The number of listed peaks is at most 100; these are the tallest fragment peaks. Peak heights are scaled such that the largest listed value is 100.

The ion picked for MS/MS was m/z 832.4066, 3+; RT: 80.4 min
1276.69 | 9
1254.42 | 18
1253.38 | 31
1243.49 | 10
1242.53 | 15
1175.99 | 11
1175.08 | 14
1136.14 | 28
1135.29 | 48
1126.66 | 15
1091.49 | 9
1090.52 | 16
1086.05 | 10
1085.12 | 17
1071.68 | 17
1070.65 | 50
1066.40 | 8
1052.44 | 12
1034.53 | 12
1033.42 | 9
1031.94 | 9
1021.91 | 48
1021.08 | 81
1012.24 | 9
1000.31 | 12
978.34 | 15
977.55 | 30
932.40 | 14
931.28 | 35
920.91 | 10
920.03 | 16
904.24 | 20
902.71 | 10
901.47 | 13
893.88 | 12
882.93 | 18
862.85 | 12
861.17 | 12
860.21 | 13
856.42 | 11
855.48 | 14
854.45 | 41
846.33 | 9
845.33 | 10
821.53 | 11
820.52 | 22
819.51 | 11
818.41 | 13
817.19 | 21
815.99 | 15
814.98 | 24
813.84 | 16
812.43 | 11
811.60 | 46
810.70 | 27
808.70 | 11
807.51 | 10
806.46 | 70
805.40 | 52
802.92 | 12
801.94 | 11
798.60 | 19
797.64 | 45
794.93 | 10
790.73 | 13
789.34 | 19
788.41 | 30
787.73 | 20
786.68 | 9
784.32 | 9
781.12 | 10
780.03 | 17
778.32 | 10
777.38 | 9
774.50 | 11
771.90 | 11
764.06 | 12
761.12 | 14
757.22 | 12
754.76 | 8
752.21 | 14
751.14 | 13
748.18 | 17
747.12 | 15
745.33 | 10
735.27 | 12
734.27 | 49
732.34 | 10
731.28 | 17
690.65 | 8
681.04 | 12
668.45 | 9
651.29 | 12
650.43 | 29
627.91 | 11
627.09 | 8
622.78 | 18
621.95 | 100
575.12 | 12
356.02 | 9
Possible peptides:
* [Carbamidomethyl]-GKEEEFDFDVPEDLGPLQFVK (55%)
Annotation:
ion	m/z
y7	788.41
y8	901.47
y11	1242.53
y11++	621.95
y15++	860.21
b6	777.38
b10	1253.38
b13++	797.64
b14++	854.45
b15++	882.93
b16++	931.28
b20++	1175.08
y6 or b12-H2O++	731.28
y7 M+1	789.34
y11 M+1	1243.49
b10 M+1	1254.42

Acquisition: Enzyme: trypsin. Fragmentation technique: CID. Expect fragment mass errors of up to 0.5 m/z.